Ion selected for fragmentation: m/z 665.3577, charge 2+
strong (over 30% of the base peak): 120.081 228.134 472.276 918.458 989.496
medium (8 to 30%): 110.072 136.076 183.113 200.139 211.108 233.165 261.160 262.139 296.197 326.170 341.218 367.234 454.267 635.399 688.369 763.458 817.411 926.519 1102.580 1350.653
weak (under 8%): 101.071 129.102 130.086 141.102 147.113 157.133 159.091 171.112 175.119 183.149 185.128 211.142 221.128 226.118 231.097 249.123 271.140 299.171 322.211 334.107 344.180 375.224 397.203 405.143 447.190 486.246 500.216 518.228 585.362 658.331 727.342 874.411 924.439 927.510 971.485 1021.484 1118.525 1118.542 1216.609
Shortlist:
* LNLATECLPLDK [99%]
Calculated mass: 1328.7010 Da; Intensity explained: 68%; Bonds covered: 10 of 11; Protein match: tRNA methyltransferase 10 homolog C (TRMT10C, Q7L0Y3); Order taken from the database: L1-N2
Fragment ions: y1 = 147.113, y2 = 262.139, y3 = 375.224, y4 = 472.276, y5 = 585.362, y6 = 688.369, y7 = 817.411, y8 = 918.458, y9 = 989.496, y10 = 1102.580, b2 = 228.134, b3 = 341.218, y1-H2O = 129.102, y1-NH3 = 130.086, y4-H2O = 454.267, y9-H2O = 971.485, y9-H2O++ = 486.246, b2-NH3 = 211.108, b7-H2O = 727.342, a2 = 200.139, LA-CO internal = 157.133, LP-CO internal = 183.149, LA internal = 185.128, LP internal = 211.142, TE internal = 231.097, NLA internal = 299.171, PLD internal = 326.170, TEC internal = 334.107, ATEC internal = 405.143, TECL internal = 447.190

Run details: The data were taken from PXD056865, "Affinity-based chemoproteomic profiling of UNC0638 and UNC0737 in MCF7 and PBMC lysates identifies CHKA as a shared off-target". The sample comes from Homo sapiens. Affinity-based chemoproteomics was used to find protein targets of the G9a/GLP inhibitor UNC0638 and its inactive control UNC0737. A biotinylated UNC0638 analogue on streptavidin beads enriched binders from MCF7 or PBMC lysates pre-incubated with DMSO, UNC0638 or UNC0737 as competitors. Conditions of this sample: strain: MCF7; material: whole cell lysate; extract: affinity pull-down on immobilised UNC0965 (biotinylated UNC0638). Peptides were generated by digestion with trypsin. Measured on Q Exactive. Peaks come from MaxQuant's processed lists, in which most multiply charged fragments are given as 1+.